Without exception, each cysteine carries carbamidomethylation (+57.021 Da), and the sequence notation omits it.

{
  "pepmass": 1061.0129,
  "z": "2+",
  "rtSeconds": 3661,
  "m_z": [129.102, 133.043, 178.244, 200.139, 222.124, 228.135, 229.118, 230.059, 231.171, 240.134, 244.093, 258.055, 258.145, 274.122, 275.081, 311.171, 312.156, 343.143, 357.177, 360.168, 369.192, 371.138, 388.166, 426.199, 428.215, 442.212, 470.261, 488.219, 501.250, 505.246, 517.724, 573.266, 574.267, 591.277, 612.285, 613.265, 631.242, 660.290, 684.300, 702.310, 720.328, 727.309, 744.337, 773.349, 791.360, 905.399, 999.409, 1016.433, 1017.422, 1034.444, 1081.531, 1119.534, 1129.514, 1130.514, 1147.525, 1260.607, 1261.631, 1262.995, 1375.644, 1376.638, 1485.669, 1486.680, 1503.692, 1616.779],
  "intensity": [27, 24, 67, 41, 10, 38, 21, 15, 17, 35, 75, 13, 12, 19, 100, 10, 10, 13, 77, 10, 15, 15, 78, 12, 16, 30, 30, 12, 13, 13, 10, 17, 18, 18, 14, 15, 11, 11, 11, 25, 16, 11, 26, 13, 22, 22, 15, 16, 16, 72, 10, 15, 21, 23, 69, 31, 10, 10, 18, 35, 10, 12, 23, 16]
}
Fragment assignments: [(231.171, "y2 +LV"), (505.246, "y4 +CN"), (258.145, "b2 +EK"), (591.277, "b5 +FDA"), (720.328, "b6 +E"), (791.360, "b7 +A"), (905.399, "b8 +N"), (1034.444, "b9 +E"), (517.724, "b9²⁺"), (1147.525, "b10 +I"), (574.267, "b10²⁺"), (1260.607, "b11 +I"), (1375.644, "b12 +D"), (1503.692, "b13 +Q"), (1616.779, "b14 +I"), (488.219, "y4-NH3"), (240.134, "b2-H2O"), (573.266, "b5-H2O"), (702.310, "b6-H2O"), (773.349, "b7-H2O"), (1016.433, "b9-H2O"), (1017.422, "b9-NH3"), (1129.514, "b10-H2O"), (1486.680, "b13-NH3"), (1119.534, "a10"), (357.177, "int NEI"), (388.166, "int ICN"), (428.215, "int ANEI"), (470.261, "int NEII"), (501.250, "int ICNL"), (133.043, "C(cam) immonium"), (1130.514, "b10-H2O+i")]
Shortlist: {"EKFDAEANEIIDQICNLV": "very strong"}
Modified residues: only the fixed ones | Error: +0.8 ppm | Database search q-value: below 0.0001 | Observed mass: 2120.011 Da | Order taken from the database: E1-K2, F3-A5, C15-N16, L17-V18

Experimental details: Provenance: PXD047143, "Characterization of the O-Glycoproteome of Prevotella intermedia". Taxon: Prevotella intermedia ATCC 25611 = DSM 20706. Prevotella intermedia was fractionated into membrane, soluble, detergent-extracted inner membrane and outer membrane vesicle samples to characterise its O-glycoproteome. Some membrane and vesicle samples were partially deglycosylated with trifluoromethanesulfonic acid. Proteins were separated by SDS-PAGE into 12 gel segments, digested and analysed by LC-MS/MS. Sample conditions: strain: ATCC 25611. The digestion used trypsin. Data were collected on Orbitrap Fusion Lumos.